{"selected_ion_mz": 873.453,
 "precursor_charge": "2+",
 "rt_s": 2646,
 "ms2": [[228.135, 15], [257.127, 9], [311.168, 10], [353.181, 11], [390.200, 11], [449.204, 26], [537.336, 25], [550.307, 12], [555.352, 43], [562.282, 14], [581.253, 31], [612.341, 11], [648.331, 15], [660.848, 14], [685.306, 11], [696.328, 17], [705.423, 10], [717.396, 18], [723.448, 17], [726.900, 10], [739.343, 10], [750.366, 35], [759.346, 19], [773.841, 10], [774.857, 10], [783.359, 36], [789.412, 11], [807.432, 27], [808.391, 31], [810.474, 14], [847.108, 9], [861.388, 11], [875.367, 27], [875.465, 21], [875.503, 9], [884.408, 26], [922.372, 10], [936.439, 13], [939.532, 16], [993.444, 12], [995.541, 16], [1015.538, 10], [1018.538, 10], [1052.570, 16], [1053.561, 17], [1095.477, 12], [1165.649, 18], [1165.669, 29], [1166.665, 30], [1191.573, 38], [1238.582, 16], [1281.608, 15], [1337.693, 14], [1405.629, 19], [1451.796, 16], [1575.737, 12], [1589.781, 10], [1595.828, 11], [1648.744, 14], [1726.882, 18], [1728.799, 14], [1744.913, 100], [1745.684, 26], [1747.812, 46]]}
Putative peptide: ILINTPASQGGIGDLYN (prob. 0.99)
Mods: none; Molecular formula: C77H124N20O26; Share of listed intensity explained: 28%; Bonds covered: 8 of 16; Taxon: Escherichia coli; Specificity: one end was not made by the enzyme
Identified fragments: 228.135 is internal GGI; 449.204 is internal GDLY; 537.336 is b5-H2O; 555.352 is b5; 581.253 is y5; 705.423 is b7-H2O; 723.448 is b7; 808.391 is y8; 810.474 is b8; 936.439 is y9; 995.541 is b10; 1052.570 is b11; 1165.649 is b12; 1191.573 is y12; 1337.693 is b14; 1595.828 is b16-H2O

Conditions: The study's record names Saccharomyces cerevisiae and Escherichia coli str. K-12 substr. W3110. The sample: extract: newly synthesised protein eluate (amino acid-blocked streptavidin beads). Digestion protease: trypsin. The instrument in this experiment was Bruker Daltonics timsTOF series.